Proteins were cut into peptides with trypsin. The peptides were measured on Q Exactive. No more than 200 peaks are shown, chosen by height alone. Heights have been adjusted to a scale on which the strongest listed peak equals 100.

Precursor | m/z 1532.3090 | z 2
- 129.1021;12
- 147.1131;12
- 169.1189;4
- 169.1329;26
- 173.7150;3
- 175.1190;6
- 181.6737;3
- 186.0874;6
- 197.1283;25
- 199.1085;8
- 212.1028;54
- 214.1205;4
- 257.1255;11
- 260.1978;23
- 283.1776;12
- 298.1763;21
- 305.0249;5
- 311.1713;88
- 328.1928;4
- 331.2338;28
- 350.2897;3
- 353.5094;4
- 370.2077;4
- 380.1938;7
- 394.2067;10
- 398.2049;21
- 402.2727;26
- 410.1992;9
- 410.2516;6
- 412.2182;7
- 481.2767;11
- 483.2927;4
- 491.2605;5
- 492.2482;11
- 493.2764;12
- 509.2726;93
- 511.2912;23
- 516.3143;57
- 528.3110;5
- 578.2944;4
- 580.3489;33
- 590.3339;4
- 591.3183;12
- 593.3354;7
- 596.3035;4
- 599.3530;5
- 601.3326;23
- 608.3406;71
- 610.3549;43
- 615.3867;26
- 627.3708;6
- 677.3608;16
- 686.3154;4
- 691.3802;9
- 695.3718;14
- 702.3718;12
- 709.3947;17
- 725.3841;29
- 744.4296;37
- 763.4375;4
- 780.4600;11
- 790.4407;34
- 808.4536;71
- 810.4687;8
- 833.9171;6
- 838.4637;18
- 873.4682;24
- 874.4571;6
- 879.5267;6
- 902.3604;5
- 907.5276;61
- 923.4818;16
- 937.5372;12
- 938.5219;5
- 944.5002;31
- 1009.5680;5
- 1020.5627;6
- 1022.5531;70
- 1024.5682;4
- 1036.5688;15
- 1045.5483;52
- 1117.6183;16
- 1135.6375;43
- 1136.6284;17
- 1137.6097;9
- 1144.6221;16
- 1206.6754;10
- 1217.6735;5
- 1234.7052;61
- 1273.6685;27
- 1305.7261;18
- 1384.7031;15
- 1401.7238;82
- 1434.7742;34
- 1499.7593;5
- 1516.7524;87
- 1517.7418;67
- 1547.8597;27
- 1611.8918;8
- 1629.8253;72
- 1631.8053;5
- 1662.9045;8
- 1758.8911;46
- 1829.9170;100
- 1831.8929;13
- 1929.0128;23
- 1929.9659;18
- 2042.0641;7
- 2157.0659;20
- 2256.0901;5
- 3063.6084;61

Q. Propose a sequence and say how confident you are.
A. VPTPNVSLVDLVAELN(+0.98)QEVTAEEVNAALK
Certainty: very high, 99%

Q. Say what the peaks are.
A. 147.1131 y1; 260.1978 y2; 331.2338 y3; 402.2727 y4; 516.3143 y5; 615.3867 y6; 744.4296 y7; 873.4682 y8; 944.5002 y9; 1045.5483 y10; 1144.6221 y11; 1273.6685 y12; 1401.7238 y13; 1516.7524 y14; 1629.8253 y15; 1758.8911 y16; 1829.9170 y17; 2042.0641 y19; 197.1283 b2; 298.1763 b3; 509.2726 b5; 608.3406 b6; 695.3718 b7; 808.4536 b8; 907.5276 b9; 1022.5531 b10; 1135.6375 b11; 1234.7052 b12; 1305.7261 b13; 1434.7742 b14; 1547.8597 b15; 1662.9045 b16; 129.1021 y1-H2O; 1384.7031 y13-NH3; 491.2605 b5-H2O; 492.2482 b5-NH3; 590.3339 b6-H2O; 591.3183 b6-NH3; 677.3608 b7-H2O; 790.4407 b8-H2O; 1117.6183 b11-H2O; 1217.6735 b12-NH3; 169.1329 a2; 481.2767 a5; 580.3489 a6; 780.4600 a8; 879.5267 a9; 3063.6084 parent; 186.0874 int NA; 199.1085 int PT; 212.1028 int PN; 214.1205 int NV; 257.1255 int NAA; 311.1713 int PNV; 370.2077 int NAAL; 398.2049 int PNVS; 412.2182 int TPNV; 511.2912 int PNVSL; 596.3035 int PTPNVS; 610.3549 int PNVSLV

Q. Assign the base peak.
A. m/z 1829.9170 = y17; the last 17 residues (AELNQEVTAEEVNAALK), charge 1+.